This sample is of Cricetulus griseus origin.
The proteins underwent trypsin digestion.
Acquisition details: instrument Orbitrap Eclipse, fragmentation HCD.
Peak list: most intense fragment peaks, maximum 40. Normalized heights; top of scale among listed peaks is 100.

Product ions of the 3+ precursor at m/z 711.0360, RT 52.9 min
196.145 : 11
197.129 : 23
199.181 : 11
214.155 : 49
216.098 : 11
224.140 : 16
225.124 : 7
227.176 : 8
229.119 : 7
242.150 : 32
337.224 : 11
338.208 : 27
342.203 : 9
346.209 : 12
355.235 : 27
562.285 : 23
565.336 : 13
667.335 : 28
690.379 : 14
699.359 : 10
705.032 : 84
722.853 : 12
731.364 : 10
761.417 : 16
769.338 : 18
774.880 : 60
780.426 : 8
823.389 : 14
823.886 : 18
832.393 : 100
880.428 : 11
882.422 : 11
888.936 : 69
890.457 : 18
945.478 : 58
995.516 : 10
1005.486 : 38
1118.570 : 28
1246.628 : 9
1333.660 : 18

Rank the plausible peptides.
QLLLDSQSQLDEAKSEAQK - secure

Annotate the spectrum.
199.181 → internal LL-CO
214.155 → a2
216.098 → internal SQ
224.140 → b2-H2O
225.124 → b2-NH3
227.176 → internal LL
229.119 → internal LD
242.150 → b2
337.224 → b3-H2O
338.208 → b3-NH3
342.203 → internal LLD
346.209 → y3
355.235 → b3
562.285 → y5
565.336 → b5-H2O
667.335 → y12++
690.379 → y6
705.032 → precursor-H2O+++
722.853 → y13-NH3++
731.364 → y13++
761.417 → y7
774.880 → y14++
780.426 → b7-H2O
823.389 → y15-H2O++
823.886 → y15-NH3++
832.393 → y15++
880.428 → y16-NH3++
888.936 → y16++
890.457 → y8
945.478 → y17++
995.516 → b9-H2O
1005.486 → y9
1118.570 → y10
1246.628 → y11
1333.660 → y12

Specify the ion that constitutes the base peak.
The ion y15++ accounts for m/z 832.393: the last 15 residues (DSQSQLDEAKSEAQK), charge 2+.

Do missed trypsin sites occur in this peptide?
n = 1; after K14.

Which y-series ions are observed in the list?
y3, y5, y6, y7, y8, y9, y10, y11, y12, y13, y14, y15, y16 and y17.